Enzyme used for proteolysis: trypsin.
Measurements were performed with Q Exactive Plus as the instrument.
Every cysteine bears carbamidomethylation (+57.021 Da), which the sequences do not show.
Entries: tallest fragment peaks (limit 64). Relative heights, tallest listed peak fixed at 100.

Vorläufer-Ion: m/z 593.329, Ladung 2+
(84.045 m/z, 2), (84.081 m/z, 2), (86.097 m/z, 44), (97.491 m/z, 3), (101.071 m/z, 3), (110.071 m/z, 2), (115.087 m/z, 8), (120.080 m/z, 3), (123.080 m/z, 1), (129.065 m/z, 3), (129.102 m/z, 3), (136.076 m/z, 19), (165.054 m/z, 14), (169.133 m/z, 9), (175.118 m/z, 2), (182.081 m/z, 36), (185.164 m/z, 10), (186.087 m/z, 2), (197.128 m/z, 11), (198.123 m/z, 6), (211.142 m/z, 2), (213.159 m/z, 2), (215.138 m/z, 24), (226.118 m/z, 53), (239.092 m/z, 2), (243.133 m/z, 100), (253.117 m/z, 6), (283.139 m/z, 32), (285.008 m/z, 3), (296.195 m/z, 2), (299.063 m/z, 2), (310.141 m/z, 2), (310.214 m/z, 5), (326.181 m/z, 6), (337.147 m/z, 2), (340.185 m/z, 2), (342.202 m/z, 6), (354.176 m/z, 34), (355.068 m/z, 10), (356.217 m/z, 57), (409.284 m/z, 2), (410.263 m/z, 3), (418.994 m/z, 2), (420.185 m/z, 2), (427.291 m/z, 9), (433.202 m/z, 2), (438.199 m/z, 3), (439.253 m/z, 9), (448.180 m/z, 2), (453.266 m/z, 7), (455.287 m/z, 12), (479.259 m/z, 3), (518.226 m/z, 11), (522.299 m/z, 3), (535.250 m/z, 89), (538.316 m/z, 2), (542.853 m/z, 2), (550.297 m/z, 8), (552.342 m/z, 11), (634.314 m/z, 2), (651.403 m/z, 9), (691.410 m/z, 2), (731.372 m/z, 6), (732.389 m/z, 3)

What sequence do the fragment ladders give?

Converting the precursor at m/z 593.329 (2+) to neutral mass gives 1184.643 Da.

y series, read from the C-terminus, beginning at water plus a proton (19.018):
y1 182.081: +163.063 = Y
y2 253.117: +71.036 = A
y3 310.141: +57.024 = G
y4 438.199: +128.058 = Q
y5 535.250: +97.051 = P
y6 634.314: +99.064 = V
y7 731.372: +97.058 = P
MH+ - last y ion: 454.28 = a gap of unknown composition

Start at 1.007 (a proton) and follow the b series from the N-terminus:
b2 243.133: +242.126 = a gap (could be E + L/I, or K + N, in either order)
b3 356.217: +113.084 = L/I
b4 455.287: +99.070 = V
b5 552.342: +97.055 = P
b6 651.403: +99.061 = V

Combined: [242.126 Da]LVPVPQGAY. These steps give only the mass of each gap. L is written for L/I.

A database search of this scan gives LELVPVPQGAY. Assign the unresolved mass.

- LE: calculated 242.127, observed 242.126
Whole peptide: calculated 1184.644 Da, measured 1184.643.

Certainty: 0.99
Fragment ions: 243.13 is b2; 535.25 is y5; 356.22 is b3; 226.12 is internal-PQ; 86.10 is immonium L/I; 182.08 is y1; 354.18 is internal-PQGA; 283.14 is internal-PQG; 215.14 is a2; 136.08 is immonium Y; 455.29 is b4; 197.13 is internal-VP; 518.23 is y5-NH3; 552.34 is b5; 185.16 is internal-LV-CO; 169.13 is internal-VP-CO; 427.29 is a4; 439.25 is internal-ELVP; 651.40 is b6; 550.30 is internal-PVPQGA; 731.37 is y7; 253.12 is y2; 342.20 is internal-ELV; 198.12 is internal-PQ-CO; 310.21 is internal-LVP; 479.26 is internal-PVPQG; 129.07 is internal-GA; 101.07 is immonium Q; 438.20 is y4; 213.16 is internal-LV; 186.09 is internal-QG; 84.05 is immonium E-H2O; 634.31 is y6; 310.14 is y3; 296.20 is internal-VPV; 420.19 is y4-H2O